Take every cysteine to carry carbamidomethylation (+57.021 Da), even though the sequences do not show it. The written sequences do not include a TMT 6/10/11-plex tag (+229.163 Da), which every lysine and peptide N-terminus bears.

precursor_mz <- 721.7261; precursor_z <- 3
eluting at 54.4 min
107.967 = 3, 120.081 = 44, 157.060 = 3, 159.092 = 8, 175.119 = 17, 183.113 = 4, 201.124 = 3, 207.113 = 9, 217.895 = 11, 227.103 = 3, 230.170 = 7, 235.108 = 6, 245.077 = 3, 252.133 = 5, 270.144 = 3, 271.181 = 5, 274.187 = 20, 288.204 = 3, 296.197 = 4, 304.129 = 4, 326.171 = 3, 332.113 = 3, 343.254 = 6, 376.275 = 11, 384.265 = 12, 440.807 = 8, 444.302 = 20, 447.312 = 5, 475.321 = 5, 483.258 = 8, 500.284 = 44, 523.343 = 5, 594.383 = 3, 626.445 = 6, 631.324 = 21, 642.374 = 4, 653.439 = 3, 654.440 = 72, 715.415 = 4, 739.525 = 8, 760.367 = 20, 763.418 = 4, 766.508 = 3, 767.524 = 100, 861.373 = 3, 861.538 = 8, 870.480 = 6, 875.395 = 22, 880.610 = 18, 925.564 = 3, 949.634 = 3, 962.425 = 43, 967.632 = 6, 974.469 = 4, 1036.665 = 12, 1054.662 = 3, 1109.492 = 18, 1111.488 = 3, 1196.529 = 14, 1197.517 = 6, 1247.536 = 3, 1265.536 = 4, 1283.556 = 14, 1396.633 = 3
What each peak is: 175.119 is y1 +R | 274.187 is y2 +V | 500.284 is y4 +PE | 631.324 is y5 +M | 760.367 is y6 +E | 875.395 is y7 +D | 962.425 is y8 +S | 1109.492 is y9 +F | 1196.529 is y10 +S | 1283.556 is y11 +S | 1396.633 is y12 +L | 343.254 is b1 +L | 444.302 is b2 +T | 654.440 is b4 +PL | 767.524 is b5 +L | 880.610 is b6 +L | 967.632 is b7 +S | 1054.662 is b8 +S | 483.258 is y4-NH3 | 1265.536 is y11-H2O | 523.343 is b3-H2O | 949.634 is b7-H2O | 1036.665 is b8-H2O | 626.445 is a4 | 739.525 is a5 | 183.113 is int. LS-H2O | 201.124 is int. LS | 207.113 is int. SF-CO | 227.103 is int. PE | 235.108 is int. SF | 245.077 is int. DE | 326.171 is int. PEV | 120.081 is imm F | 230.170 is intact tag
Call: LTPLLLSSFSDEMPEVR
Estimated confidence: 0.99
Could also be: -
Mods: only the fixed ones
Formula: C94[13C]4H160N21[15N]O30S
Precursor error: +3.2 ppm
Matched intensity: 80%
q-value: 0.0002
From protein: Dynein, axonemal, assembly factor 5 (Dnaaf5, A0ABK0LDA6)
Position in protein: 282-298

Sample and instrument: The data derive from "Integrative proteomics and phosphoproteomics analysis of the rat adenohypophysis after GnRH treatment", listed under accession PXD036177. Sample organism: Rattus norvegicus. The sample: material: adenohypophysis; multiplexed conditions: negative control and GnRH (gonadorelin) treated. Proteolysis was carried out with trypsin. For these measurements the instrument was Q Exactive HF and fragmentation was done by HCD.